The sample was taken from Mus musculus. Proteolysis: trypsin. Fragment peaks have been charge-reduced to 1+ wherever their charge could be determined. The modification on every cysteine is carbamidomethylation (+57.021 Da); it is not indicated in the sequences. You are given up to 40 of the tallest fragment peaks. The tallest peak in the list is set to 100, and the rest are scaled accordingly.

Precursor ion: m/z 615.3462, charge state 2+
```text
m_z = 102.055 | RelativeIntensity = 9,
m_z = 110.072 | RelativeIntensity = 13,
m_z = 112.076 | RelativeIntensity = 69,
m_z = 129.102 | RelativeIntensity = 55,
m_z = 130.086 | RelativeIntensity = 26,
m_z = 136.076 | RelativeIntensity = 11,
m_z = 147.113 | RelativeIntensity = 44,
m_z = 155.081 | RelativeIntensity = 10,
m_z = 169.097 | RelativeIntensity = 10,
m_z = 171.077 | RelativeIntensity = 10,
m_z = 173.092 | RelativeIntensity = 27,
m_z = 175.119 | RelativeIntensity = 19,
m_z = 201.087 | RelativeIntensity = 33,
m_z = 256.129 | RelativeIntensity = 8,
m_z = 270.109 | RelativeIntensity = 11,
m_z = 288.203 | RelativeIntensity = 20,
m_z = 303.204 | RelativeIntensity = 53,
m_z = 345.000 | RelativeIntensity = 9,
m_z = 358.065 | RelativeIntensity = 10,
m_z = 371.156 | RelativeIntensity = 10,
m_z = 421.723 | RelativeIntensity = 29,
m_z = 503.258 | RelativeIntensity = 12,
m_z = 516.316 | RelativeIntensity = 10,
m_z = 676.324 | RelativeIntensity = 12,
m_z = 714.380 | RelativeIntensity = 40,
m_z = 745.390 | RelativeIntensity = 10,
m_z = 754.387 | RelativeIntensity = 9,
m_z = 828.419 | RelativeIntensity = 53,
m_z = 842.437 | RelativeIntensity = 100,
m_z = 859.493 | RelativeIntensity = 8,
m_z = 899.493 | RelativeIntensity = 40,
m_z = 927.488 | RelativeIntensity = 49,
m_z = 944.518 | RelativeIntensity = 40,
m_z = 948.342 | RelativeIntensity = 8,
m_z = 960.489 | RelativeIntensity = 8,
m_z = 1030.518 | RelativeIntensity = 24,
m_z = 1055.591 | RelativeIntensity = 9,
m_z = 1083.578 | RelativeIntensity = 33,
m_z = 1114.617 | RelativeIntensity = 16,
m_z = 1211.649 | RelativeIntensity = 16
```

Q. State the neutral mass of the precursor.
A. With 1.00728 as the proton mass, (m/z − 1.00728) × 2 = 1228.678 Da.

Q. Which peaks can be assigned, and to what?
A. 102.055 = imm. E, 129.102 = y1-H2O, 130.086 = y1-NH3, 147.113 = y1, 303.204 = y2, 516.316 = y4, 714.380 = b6, 828.419 = b7, 899.493 = a8, 927.488 = b8, 960.489 = y8, 1083.578 = b9

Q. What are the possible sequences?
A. LRSEIDNVK(fo)K
Confidence: 90%